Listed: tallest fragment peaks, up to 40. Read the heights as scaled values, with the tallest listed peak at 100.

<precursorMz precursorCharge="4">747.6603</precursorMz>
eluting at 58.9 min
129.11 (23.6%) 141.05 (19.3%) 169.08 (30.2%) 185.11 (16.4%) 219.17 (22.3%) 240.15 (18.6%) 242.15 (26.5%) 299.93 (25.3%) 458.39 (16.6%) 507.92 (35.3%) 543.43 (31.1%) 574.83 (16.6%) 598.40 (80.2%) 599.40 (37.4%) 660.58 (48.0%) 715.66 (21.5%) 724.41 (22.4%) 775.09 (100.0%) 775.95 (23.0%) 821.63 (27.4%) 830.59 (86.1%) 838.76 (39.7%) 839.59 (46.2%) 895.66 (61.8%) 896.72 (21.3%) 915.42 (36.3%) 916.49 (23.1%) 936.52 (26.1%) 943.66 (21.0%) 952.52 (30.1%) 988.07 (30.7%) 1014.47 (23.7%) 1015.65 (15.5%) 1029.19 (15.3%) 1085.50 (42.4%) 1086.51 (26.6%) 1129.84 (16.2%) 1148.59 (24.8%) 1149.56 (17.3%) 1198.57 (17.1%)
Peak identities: {"129.11": "y1-H2O+", "219.17": "a2+", "458.39": "b9++", "507.92": "b10++", "543.43": "b11++", "574.83": "y11++", "660.58": "y13++", "724.41": "y14++ or y7-H2O+", "775.09": "y15++", "838.76": "y16++", "895.66": "y17++", "915.42": "b9+", "916.49": "b9+ 13C", "936.52": "y9+", "952.52": "y18++", "1014.47": "b10+", "1015.65": "b10+ 13C", "1085.50": "b11+", "1086.51": "b11+ 13C", "1129.84": "y22++", "1148.59": "y11+", "1149.56": "y11+ 13C", "1198.57": "b12+"}
Candidate sequences:
1. FVGINQAGQVALLQTQGNPDGHVILRGGK (90%)
PTMs: none
Theoretical neutral mass: 2986.6101 Da
Mass error: +0.7 ppm
Matched intensity: 57%
Bonds covered: 10 of 28
Observed mass: 2986.612 Da
Stretches of unproven order: F1-A7, G8-Q9, T15-Q16, G17-N18, P19-D20, G21-K29

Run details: Digestion protease: trypsin. Spectra were recorded on Orbitrap Fusion using HCD fragmentation. Fragment masses are of low resolution, good to about 0.5 m/z.